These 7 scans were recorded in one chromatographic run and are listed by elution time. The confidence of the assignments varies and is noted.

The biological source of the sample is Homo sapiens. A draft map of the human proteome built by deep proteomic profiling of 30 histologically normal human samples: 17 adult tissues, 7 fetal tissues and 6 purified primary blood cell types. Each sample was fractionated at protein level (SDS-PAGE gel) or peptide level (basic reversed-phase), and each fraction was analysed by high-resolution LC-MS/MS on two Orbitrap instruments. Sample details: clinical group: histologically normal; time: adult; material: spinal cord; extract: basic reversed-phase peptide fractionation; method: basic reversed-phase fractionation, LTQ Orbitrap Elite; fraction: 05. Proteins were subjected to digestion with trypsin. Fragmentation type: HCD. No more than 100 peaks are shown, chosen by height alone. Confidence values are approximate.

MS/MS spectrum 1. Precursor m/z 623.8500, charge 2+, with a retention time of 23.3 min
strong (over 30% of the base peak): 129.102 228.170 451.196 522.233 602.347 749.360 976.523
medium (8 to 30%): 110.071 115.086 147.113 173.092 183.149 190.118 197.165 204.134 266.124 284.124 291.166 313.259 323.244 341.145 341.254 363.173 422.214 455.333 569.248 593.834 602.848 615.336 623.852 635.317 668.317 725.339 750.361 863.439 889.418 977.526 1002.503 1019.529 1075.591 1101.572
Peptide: KVIR[Deamidated]NIAC[Carbamidomethyl]SGK
Confidence in the match: tentative
Not ruled out: KVIRN[Deamidated]IAC[Carbamidomethyl]SGK - tentative
The site of the modification is ambiguous.
Organism: Homo sapiens
Fragment matches, taking the likeliest candidate: 129.10 [y1-H2O], 749.36 [y7], 522.23 [y5], 228.17 [b2], 451.20 [y4], 635.32 [y6], 1002.50 [y9-NH3], 291.17 [y3], 204.13 [y2], 341.25 [b3], 889.42 [y8-NH3], 1019.53 [y9], 615.34 [p-NH3(2+)], 750.36 [y7 isotope], 147.11 [y1], 323.24 [b3-H2O], 1101.57 [y10-NH3], 623.85 [p(2+)], 313.26 [a3]

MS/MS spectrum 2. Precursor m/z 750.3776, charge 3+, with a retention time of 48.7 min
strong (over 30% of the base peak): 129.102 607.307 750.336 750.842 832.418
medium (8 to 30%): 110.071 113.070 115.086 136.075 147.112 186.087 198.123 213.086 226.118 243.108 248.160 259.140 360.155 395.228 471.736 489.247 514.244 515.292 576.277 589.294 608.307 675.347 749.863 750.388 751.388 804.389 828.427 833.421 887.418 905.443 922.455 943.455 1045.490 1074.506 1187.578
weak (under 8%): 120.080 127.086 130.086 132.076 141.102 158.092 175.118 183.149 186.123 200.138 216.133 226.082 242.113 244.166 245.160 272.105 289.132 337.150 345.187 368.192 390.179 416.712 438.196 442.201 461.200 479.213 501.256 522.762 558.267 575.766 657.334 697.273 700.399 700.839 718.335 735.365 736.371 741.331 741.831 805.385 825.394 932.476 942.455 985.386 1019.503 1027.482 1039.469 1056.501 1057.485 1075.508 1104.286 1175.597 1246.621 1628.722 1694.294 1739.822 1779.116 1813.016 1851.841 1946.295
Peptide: KC[Carbamidomethyl]TVSVETR[Deamidated]LNQPQPDFTK
Confidence in the match: firm
Not ruled out: none close
Modifications: carbamidomethylation on C2 and citrullination on R9; Molecular formula: C96H157N27O33S; Monoisotopic mass: 2248.1158 Da; Error: -2.1 ppm; Organism: Homo sapiens
Fragment matches: 607.31 [y5], 832.42 [y7], 129.10 [y1-H2O], 226.12 [int. QP], 833.42 [y7 isotope], 804.39 [b7], 675.35 [b6], 943.46 [y8-NH3], 147.11 [y1], 1045.49 [b9-NH3], 589.29 [y5-H2O], 905.44 [b8], 213.09 [int. PD], 395.23 [y3], 608.31 [y5 isotope], 489.25 [b4], 360.16 [int. PDF], 243.11 [int. NQ], 248.16 [y2], 259.14 [int. TR[Deamidated]], 576.28 [b5], 198.12 [int. QP-CO], 887.42 [b8-H2O], 471.74 [y8-H2O(2+)], 828.43 [y14-H2O(2+)], 416.71 [y7(2+)], 120.08 [immonium F], 805.39 [b7 isotope], 657.33 [b6-H2O], 700.84 [b12-NH3(2+)], 1056.50 [y9-H2O], 438.20 [int. PQPD], 272.11 [b2-NH3], 390.18 [b3], 130.09 [y1-NH3], 1057.49 [y9-NH3], 289.13 [b2], 558.27 [b5-H2O], 461.20 [int. PDFT], 522.76 [b9-H2O(2+)], 718.34 [y6-NH3], 735.37 [y6], 1175.60 [b10]

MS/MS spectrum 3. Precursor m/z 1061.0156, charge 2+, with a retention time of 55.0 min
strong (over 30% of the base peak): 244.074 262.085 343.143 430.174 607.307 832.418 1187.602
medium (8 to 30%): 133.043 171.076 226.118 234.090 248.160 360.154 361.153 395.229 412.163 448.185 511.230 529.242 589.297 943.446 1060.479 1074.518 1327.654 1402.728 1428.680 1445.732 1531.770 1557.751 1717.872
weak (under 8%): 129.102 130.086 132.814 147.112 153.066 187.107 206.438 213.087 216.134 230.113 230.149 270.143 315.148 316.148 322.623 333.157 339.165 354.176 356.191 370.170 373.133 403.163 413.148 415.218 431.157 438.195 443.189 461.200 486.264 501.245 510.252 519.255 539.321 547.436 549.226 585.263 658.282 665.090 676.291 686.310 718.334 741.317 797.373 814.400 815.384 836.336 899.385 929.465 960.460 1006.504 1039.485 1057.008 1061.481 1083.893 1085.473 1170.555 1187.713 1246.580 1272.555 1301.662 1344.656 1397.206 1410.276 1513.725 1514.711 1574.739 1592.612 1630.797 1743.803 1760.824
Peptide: C[Carbamidomethyl]TVSVETR[Deamidated]LNQPQPDFTK
Confidence in the match: firm
Not ruled out: none close
Modifications: carbamidomethylation on C1 and citrullination on R8; Molecular formula: C90H145N25O32S; Monoisotopic mass: 2120.0208 Da; Error: -2.0 ppm; Organism: Homo sapiens
Fragment matches: 607.31 [y5], 832.42 [y7], 430.17 [b4-H2O], 262.09 [b2], 343.14 [b3-H2O], 244.07 [b2-H2O], 1187.60 [y10], 361.15 [b3], 1074.52 [y9], 234.09 [a2], 529.24 [b5-H2O], 943.45 [y8-NH3], 448.19 [b4], 395.23 [y3], 248.16 [y2], 589.30 [y5-H2O], 226.12 [int. QP], 1557.75 [y13-NH3], 360.15 [int. PDF], 1445.73 [y12], 133.04 [a1], 1327.65 [y11-NH3], 510.25 [y4], 461.20 [int. PDFT], 187.11 [int. VS], 718.33 [y6-NH3], 814.40 [y7-H2O], 213.09 [int. PD], 129.10 [y1-H2O], 585.26 [int. PQPDF], 686.31 [int. PQPDFT], 658.28 [b6-H2O], 333.16 [a3], 147.11 [y1], 676.29 [b6], 438.20 [int. PQPD], 130.09 [y1-NH3], 354.18 [int. QPQ], 356.19 [int. LNQ], 230.15 [y2-H2O], 316.15 [int. SVE], 815.38 [y7-NH3], 486.26 [int. TR[Deamidated]LN], 415.22 [int. VSVE]

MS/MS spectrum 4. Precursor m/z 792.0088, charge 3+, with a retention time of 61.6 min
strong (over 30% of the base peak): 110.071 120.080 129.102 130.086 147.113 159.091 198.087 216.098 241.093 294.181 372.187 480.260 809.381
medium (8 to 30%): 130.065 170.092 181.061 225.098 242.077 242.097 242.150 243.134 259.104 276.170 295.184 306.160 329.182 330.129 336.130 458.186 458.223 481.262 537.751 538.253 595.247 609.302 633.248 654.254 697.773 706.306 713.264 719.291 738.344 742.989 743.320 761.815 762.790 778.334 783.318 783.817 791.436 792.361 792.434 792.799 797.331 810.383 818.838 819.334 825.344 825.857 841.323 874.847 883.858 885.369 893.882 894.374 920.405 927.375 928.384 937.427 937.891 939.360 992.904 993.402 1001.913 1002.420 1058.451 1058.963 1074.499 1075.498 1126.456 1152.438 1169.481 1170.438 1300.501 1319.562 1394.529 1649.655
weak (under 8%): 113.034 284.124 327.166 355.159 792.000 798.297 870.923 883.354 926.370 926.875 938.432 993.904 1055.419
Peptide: [Carbamyl]-SQLESHSDQNMHQAEEWFK
Confidence in the match: firm
Not ruled out: none close
Modifications: carbamylation on the N-terminus; Molecular formula: C100H144N30O36S; Monoisotopic mass: 2373.0080 Da; Error: -1.5 ppm; Organism: Homo sapiens
Fragment matches: 241.09 [b2-H2O], 294.18 [y2], 120.08 [immonium F], 147.11 [y1], 110.07 [immonium H], 130.09 [y1-NH3], 159.09 [immonium W], 809.38 [y6], 129.10 [y1-H2O], 372.19 [b3], 480.26 [y3], 1074.50 [y8], 937.43 [y7], 609.30 [y4], 259.10 [b2], 225.10 [int. SH], 1169.48 [b10], 1075.50 [y8 isotope], 818.84 [b14(2+)], 893.88 [y14(2+)], 927.38 [b8], 1001.91 [y16(2+)], 738.34 [y5], 810.38 [y6 isotope], 1002.42 [y16(2+) isotope], 719.29 [b12(2+)], 295.18 [y2 isotope], 537.75 [y8(2+)], 276.17 [y2-H2O], 538.25 [y8(2+) isotope], 825.34 [y13(2+)], 819.33 [b14(2+) isotope], 920.41 [y7-NH3], 481.26 [y3 isotope], 243.13 [int. LE], 242.15 [int. QL], 242.08 [b2-NH3], 242.10 [b2-H2O isotope], 330.13 [int. AEE], 783.82 [b13(2+) isotope], 1300.50 [b11], 885.37 [y14-NH3(2+)], 928.38 [b8 isotope], 939.36 [b16-NH3(2+)], 1152.44 [b10-NH3], 458.19 [int. QAEE], 883.86 [b15(2+) isotope], 458.22 [int. QLES], 783.32 [b13(2+)], 1319.56 [y10], 993.40 [y16-H2O(2+) isotope], 1058.45 [y17(2+)], 992.90 [y16-H2O(2+)], 874.85 [b15-NH3(2+)], 355.16 [b3-NH3], 883.35 [b15(2+)], 792.00 [p(3+)], 938.43 [y7 isotope], 1055.42 [b9], 993.90 [y16-H2O(2+) 2nd isotope]

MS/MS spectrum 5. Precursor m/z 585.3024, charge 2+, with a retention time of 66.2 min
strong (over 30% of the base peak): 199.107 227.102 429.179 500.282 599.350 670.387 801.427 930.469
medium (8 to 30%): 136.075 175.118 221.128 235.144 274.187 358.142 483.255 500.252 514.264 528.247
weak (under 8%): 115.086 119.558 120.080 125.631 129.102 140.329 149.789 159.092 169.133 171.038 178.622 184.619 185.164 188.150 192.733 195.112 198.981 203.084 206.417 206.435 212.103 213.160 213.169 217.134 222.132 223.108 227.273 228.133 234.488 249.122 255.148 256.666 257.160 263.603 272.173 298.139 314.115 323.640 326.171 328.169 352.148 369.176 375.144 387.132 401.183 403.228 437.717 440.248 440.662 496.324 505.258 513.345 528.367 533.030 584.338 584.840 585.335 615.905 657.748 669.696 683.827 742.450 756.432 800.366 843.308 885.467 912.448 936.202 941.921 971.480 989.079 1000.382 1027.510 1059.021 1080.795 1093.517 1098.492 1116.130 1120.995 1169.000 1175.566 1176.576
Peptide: [Carbamyl]-VPEMAVPEVR
Confidence in the match: firm
Not ruled out: none close
Modifications: carbamylation on the N-terminus; Molecular formula: C50H84N14O16S; Monoisotopic mass: 1168.5910 Da; Error: -0.7 ppm; Organism: Homo sapiens
Fragment matches: 801.43 [y7], 500.28 [y4], 930.47 [y8], 227.10 [int. PE], 670.39 [y6], 199.11 [int. PE-CO], 429.18 [int. PEMA], 599.35 [y5], 274.19 [y2], 358.14 [int. PEM], 175.12 [y1], 483.26 [y4-NH3], 514.26 [y9(2+)], 528.25 [int. PEMAV], 115.09 [a1], 203.08 [int. MA], 257.16 [y2-NH3], 326.17 [int. VPE], 505.26 [y9-H2O(2+)], 403.23 [y3], 369.18 [b3]

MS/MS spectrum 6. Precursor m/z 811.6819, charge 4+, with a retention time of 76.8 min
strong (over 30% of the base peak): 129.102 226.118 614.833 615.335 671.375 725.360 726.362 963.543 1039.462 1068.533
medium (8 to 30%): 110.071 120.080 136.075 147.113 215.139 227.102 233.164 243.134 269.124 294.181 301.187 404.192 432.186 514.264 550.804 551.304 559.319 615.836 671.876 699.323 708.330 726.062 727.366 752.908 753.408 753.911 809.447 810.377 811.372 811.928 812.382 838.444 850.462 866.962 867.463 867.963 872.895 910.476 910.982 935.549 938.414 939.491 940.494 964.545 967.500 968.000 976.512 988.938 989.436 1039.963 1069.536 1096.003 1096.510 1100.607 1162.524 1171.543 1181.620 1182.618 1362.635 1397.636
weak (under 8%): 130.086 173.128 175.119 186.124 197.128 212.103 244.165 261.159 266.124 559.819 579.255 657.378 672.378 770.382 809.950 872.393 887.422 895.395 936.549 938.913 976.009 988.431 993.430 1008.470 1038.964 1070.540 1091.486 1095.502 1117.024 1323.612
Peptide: MPPRVPTAIHQLYLDSNKIETIPNGYFK picked at isotope +1
Confidence in the match: good
Not ruled out: none close
Modifications: none; Molecular formula: C149H232N38O41S; Monoisotopic mass: 3241.6958 Da; Organism: Homo sapiens
Fragment matches: 725.36 [y6], 129.10 [y1-H2O], 963.54 [b9], 614.83 [b11(2+)], 726.36 [y6 isotope], 1068.53 [y9], 671.38 [b12(2+)], 615.34 [b11(2+) isotope], 110.07 [immonium H], 136.08 [immonium Y], 671.88 [b12(2+) isotope], 964.55 [b9 isotope], 1069.54 [y9 isotope], 215.14 [int. TI], 867.46 [b15(2+) isotope], 753.41 [b13(2+) isotope], 752.91 [b13(2+)], 1181.62 [y10], 939.49 [y8], 243.13 [int. IE], 550.80 [b10(2+)], 866.96 [b15(2+)], 120.08 [immonium F], 294.18 [y2], 935.55 [a9], 551.30 [b10(2+) isotope], 147.11 [y1], 850.46 [b8], 838.44 [y7], 514.26 [y4], 1182.62 [y10 isotope], 968.00 [b17(2+) isotope], 967.50 [b17(2+)], 809.45 [b14(2+)], 940.49 [y8 isotope], 615.84 [b11(2+) 2nd isotope], 1100.61 [b10], 269.12 [int. PNG], 432.19 [int. PNGY], 727.37 [y6 2nd isotope], 753.91 [b13(2+) 2nd isotope], 910.48 [b16(2+)], 708.33 [y6-NH3], 867.96 [b15(2+) 2nd isotope], 910.98 [b16(2+) isotope], 130.09 [y1-NH3], 266.12 [int. HQ], 936.55 [a9 isotope], 197.13 [int. VP], 1070.54 [y9 2nd isotope], 212.10 [int. PN], 672.38 [b12(2+) 2nd isotope], 809.95 [b14(2+) isotope], 579.26 [int. PNGYF]

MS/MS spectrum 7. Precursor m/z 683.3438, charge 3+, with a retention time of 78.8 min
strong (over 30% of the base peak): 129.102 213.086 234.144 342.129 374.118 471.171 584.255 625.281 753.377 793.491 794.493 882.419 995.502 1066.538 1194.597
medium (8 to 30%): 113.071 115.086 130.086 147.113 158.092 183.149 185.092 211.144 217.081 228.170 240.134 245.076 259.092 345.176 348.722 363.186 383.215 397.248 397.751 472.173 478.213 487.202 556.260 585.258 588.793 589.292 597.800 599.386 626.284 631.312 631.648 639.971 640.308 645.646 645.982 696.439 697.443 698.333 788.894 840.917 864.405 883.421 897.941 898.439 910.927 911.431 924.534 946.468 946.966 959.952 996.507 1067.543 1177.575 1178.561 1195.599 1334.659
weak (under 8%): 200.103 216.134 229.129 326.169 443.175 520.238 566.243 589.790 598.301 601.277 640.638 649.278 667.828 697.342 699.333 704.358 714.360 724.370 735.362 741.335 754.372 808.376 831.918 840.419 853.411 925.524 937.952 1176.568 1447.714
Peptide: IPDEELR[Deamidated]QALEKFDESK
Confidence in the match: firm
Not ruled out: none close
Modifications: citrullination on R7; Molecular formula: C89H142N22O33; Monoisotopic mass: 2047.0110 Da; Error: -0.7 ppm; Organism: Homo sapiens
Fragment matches: 234.14 [y2], 471.17 [int. PDEE], 584.26 [b5], 1066.54 [y9], 882.42 [y7], 625.28 [y5], 213.09 [int. PD], 1194.60 [y10], 129.10 [y1-H2O], 342.13 [int. PDE], 995.50 [y8], 374.12 [int. DEE], 753.38 [y6], 1177.58 [y10-NH3], 910.93 [y15-NH3(2+)], 147.11 [y1], 1067.54 [y9 isotope], 185.09 [int. PD-CO], 478.21 [y4], 883.42 [y7 isotope], 363.19 [y3], 1195.60 [y10 isotope], 245.08 [int. DE], 996.51 [y8 isotope], 130.09 [y1-NH3], 589.29 [y10-NH3(2+)], 345.18 [y3-H2O], 556.26 [a5], 211.14 [b2], 626.28 [y5 isotope], 911.43 [y15-NH3(2+) isotope], 183.15 [a2], 645.65 [y16(3+)], 217.08 [int. ES], 1334.66 [y11-NH3], 864.41 [y7-H2O], 645.98 [y16(3+) isotope], 585.26 [b5 isotope], 588.79 [y10-H2O(2+)], 487.20 [int. DEEL], 788.89 [y13-NH3(2+)], 259.09 [int. EE], 597.80 [y10(2+)], 472.17 [int. PDEE isotope], 735.36 [y6-H2O], 216.13 [y2-H2O], 520.24 [int. EKFD], 741.34 [int. PDEELR[Deamidated]], 598.30 [y10(2+) isotope], 724.37 [y12-NH3(2+)], 589.79 [y10-NH3(2+) isotope], 697.34 [b6], 326.17 [b3], 853.41 [y14-NH3(2+)], 566.24 [b5-H2O], 200.10 [int. QA], 667.83 [y11-NH3(2+)]